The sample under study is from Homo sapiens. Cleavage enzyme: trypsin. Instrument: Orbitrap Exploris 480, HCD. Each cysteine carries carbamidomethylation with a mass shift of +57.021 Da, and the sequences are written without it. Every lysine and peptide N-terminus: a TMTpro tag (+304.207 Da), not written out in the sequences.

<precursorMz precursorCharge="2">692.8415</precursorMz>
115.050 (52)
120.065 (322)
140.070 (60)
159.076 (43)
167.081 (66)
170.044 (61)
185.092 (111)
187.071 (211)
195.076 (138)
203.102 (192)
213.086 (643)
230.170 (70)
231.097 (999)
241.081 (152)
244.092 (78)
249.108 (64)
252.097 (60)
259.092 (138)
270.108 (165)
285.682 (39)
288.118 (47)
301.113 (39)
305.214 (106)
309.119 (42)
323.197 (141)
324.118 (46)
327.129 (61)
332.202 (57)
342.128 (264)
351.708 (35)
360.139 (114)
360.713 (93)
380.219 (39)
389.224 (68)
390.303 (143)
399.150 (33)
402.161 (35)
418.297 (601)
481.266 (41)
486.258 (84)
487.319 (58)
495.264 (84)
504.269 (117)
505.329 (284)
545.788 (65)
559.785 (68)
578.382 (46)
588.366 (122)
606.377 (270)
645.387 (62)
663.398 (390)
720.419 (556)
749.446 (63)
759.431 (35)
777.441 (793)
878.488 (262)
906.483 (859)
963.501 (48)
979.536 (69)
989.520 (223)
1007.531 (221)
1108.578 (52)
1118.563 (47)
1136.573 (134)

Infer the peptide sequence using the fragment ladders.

The precursor's neutral mass is 1383.668 Da, given m/z 692.8415 and charge 2+.

From the N-terminus, the b series, with one proton (1.007) as its origin:
b1 418.297: +417.290 = L/I with the terminal +304.21
b2 505.329: +87.032 = S
b3 606.377: +101.048 = T
b4 663.398: +57.021 = G
b5 720.419: +57.021 = G
b6 777.441: +57.022 = G
b7 906.483: +129.042 = E
b8 1007.531: +101.048 = T
b9 1136.573: +129.042 = E
The last b ion falls 230.09 short of MH+ minus water, which corresponds to possibly E + T, or M + V

These steps get as far as LSTGGGETE<230.09>, leaving the gaps open. Mass does not tell L from I, so L stands for either.

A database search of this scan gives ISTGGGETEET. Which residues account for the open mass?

ET weighs 230.090, for the gap of 230.09.
Peptide mass: 1383.669 Da (calculated).

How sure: 0.99
Fragment assignments: 115.050: int(GG) | 120.065: y1 | 159.076: int(TG) | 187.071: int(GE) | 231.097: y2-H2O | 241.081: int(EE-H2O) | 244.092: int(GGE) | 249.108: y2 | 259.092: int(EE) | 270.108: int(GET-H2O) | 288.118: int(GET) | 301.113: int(GGGE) | 305.214: tag ion | 360.139: y3-H2O | 390.303: a1 | 418.297: b1 | 487.319: b2-H2O | 505.329: b2 | 578.382: a3 | 588.366: b3-H2O | 606.377: b3 | 645.387: b4-H2O | 663.398: b4 | 720.419: b5 | 749.446: a6 | 759.431: b6-H2O | 777.441: b6 | 878.488: a7 | 906.483: b7 | 979.536: a8 | 989.520: b8-H2O | 1007.531: b8 | 1108.578: a9 | 1118.563: b9-H2O | 1136.573: b9